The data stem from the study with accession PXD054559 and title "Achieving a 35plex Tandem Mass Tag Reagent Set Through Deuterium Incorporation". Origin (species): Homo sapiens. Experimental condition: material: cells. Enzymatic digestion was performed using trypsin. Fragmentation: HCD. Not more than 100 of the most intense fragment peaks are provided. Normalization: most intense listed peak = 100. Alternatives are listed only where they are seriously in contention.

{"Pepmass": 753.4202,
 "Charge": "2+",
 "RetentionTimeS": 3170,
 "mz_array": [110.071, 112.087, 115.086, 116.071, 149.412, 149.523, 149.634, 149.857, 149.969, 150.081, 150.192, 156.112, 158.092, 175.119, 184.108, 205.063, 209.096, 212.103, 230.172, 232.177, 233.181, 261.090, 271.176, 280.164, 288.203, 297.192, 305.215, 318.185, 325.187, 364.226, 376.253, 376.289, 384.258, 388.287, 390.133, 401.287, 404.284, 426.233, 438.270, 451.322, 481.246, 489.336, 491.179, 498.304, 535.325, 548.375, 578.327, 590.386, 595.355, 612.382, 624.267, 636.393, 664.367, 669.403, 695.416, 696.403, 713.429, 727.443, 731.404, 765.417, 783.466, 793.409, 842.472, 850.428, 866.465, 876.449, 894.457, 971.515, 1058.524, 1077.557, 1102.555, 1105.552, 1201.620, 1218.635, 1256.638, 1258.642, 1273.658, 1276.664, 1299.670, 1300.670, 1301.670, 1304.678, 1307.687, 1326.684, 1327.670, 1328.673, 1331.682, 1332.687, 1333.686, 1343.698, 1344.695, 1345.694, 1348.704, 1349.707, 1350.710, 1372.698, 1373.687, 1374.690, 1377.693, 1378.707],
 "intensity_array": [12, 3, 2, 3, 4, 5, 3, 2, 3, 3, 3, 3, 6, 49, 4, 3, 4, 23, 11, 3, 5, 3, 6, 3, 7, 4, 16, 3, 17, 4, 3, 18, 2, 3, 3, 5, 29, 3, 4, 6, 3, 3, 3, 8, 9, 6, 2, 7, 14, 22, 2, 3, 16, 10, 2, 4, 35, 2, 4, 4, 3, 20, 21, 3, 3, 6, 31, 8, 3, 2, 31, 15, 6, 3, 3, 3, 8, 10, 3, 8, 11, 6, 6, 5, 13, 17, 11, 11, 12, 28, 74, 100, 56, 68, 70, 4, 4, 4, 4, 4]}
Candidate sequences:
1) (tmtpro)-VMEETPNILR: almost certain, 99%
Mods: a TMTpro tag on the N-terminus | Molecular formula: C59[13C]7H113N15[15N]2O20S | Share of listed intensity explained: 37% | Protein: Rab11 family-interacting protein 1 (RAB11FIP1, Q6WKZ4) | Location: 1262-1271 | Organism: Homo sapiens | Stretches of unproven order: P6-N7
Ion assignments: R-17 immonium = 112.087, y(1)-17 = 158.092, y(1) = 175.119, y(2)-17 = 271.176, y(2) = 288.203, whole tag = 305.215, internal PNI = 325.187, a(1) = 376.289, y(3)-17 = 384.258, internal MEE = 390.133, y(3) = 401.287, b(1) = 404.284, internal TPNI = 426.233, internal PNIL = 438.270, internal MEET = 491.179, y(4)-17 = 498.304, b(2) = 535.325, y(5)-17 = 595.355, y(5) = 612.382, b(3) = 664.367, y(6)-18 = 695.416, y(6)-17 = 696.403, y(6) = 713.429, a(4) = 765.417, b(4) = 793.409, y(7) = 842.472, a(5) = 866.465, b(5)-18 = 876.449, b(5) = 894.457, y(8) = 971.515, a(7) = 1077.557, y(9) = 1102.555, b(7) = 1105.552, b(8) = 1218.635